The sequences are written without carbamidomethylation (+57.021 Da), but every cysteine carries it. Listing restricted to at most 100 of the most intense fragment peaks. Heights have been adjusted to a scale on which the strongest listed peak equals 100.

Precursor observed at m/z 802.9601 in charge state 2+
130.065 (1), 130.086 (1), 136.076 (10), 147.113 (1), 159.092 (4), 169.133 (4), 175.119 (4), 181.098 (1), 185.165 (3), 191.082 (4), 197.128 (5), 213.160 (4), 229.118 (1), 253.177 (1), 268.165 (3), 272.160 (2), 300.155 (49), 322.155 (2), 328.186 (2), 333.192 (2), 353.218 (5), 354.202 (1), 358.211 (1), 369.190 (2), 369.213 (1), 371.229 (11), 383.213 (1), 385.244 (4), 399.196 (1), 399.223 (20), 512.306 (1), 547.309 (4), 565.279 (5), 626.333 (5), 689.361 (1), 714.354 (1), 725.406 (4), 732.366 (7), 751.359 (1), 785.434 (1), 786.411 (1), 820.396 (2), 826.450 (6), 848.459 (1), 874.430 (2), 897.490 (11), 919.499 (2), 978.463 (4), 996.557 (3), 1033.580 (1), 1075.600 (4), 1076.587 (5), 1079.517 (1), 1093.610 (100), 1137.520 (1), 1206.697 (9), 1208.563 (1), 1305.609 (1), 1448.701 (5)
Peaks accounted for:
175.119	y1 +R
383.213	y3 +HA
626.333	y6 +SGV
725.406	y7 +V
826.450	y8 +T
897.490	y9 +A
996.557	y10 +V
1093.610	y11 +P
547.309	y11(2+)
1206.697	y12 +I
300.155	b3 +ADL
399.223	b4 +V
512.306	b5 +I
1075.600	y11-18
1076.587	y11-17
272.160	a3
371.229	a4
169.133	int(PV-28)
185.165	int(LV-28)
197.128	int(PV)
213.160	int(LV)
229.118	int(DL)
268.165	int(PVA)
328.186	int(DLV)
369.213	int(PVAT)
Proposed sequence: ADLVIPVATVSGVHAR
How sure: 99%
Modifications: none
Monoisotopic mass: 1603.9046 Da
Bond coverage: 10 of 15
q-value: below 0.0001
Protein match: FHA domain-containing protein At4g14490 family (KK1_034187, A0A151RP70)
Residues: 21-36
Species: Cajanus cajan
Residues whose order the peaks leave open: A1-L3, S11-V13, H14-A15

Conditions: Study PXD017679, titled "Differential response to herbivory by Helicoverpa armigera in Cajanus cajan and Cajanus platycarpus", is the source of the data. The sample was obtained from Cajanus cajan. Conditions of this sample: material: leaf. Proteins were digested with trypsin. Spectra were acquired on Q Exactive HF.